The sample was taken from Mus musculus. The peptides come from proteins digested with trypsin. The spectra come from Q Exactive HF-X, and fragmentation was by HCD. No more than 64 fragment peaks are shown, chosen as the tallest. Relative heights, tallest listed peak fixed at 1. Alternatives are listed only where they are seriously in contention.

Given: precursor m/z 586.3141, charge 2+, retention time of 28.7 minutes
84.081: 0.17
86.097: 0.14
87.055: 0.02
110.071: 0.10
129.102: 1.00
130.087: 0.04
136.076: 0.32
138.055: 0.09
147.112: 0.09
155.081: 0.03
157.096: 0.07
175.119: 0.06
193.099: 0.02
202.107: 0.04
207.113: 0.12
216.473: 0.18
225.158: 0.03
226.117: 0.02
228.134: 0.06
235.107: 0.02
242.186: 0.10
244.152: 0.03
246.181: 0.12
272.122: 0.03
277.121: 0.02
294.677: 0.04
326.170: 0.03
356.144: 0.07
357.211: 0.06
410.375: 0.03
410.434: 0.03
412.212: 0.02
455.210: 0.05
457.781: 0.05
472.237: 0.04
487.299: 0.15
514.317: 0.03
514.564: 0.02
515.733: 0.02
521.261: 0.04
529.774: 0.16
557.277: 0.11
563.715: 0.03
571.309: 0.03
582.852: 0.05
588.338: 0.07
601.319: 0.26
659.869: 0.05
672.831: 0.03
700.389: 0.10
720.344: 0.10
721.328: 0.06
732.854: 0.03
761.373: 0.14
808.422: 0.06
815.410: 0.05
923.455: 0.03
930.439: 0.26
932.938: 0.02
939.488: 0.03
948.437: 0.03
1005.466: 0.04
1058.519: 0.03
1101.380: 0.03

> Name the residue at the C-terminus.
Lysine [K].

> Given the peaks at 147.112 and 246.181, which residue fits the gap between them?
Gap of 99.069 observed, consistent with residue mass 99.068 for valine (V).

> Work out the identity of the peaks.
84.08 [imm K-NH3], 86.10 [imm L/I], 129.10 [y1-H2O], 130.09 [y1-NH3], 147.11 [y1], 225.16 [b2-NH3], 242.19 [b2], 246.18 [y2], 326.17 [b6-NH3^2], 356.14 [int(PEE)], 357.21 [b3], 455.21 [b4-NH3], 472.24 [b4], 521.26 [y9-NH3^2], 529.77 [y9^2], 571.31 [b5], 601.32 [y5], 700.39 [y6], 815.41 [y7], 930.44 [y8], 1058.52 [y9]

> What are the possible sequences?
- LKDDVPEEVK | high

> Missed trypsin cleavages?
The chain stayed uncut after K2, which makes 1.